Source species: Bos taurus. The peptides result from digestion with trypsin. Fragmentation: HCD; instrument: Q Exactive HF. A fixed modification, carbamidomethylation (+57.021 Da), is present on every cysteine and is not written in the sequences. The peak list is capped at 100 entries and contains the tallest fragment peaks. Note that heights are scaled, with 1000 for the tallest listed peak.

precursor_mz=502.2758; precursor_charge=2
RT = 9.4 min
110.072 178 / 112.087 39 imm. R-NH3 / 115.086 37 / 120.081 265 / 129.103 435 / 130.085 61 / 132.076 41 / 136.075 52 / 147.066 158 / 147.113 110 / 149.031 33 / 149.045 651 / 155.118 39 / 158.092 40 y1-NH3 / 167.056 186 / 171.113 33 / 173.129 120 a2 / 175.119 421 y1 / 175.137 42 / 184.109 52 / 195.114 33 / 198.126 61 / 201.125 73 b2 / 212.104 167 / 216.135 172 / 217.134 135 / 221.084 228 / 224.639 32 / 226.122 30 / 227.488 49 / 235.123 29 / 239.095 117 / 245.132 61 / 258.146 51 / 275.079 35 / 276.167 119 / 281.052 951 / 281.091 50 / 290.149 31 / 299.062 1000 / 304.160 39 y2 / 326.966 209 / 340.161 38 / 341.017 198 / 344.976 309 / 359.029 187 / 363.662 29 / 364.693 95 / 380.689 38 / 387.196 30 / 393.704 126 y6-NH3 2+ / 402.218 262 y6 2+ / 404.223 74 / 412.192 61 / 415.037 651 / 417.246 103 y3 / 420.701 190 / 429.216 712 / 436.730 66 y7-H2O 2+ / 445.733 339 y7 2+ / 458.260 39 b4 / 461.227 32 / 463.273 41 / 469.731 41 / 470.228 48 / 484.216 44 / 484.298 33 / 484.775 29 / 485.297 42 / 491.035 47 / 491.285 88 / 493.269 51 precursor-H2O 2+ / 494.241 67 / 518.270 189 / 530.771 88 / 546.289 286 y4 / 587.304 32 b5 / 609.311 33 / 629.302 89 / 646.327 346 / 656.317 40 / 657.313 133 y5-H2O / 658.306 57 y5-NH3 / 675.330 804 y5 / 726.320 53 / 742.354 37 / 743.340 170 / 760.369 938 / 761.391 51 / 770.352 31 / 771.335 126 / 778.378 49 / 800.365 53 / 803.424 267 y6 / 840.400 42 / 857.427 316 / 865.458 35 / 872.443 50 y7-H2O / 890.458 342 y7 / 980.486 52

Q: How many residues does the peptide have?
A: Peptide length = 8 residues.

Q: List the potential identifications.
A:
#1 LSKEEIER [0.99]
Further peaks fit a co-eluting peptide: FPNQNQTR, charge 2, m/z 502.75; its peaks: y2 276.167; y3 404.223; y4 518.270; y5 646.327; y6 760.369; y7 857.427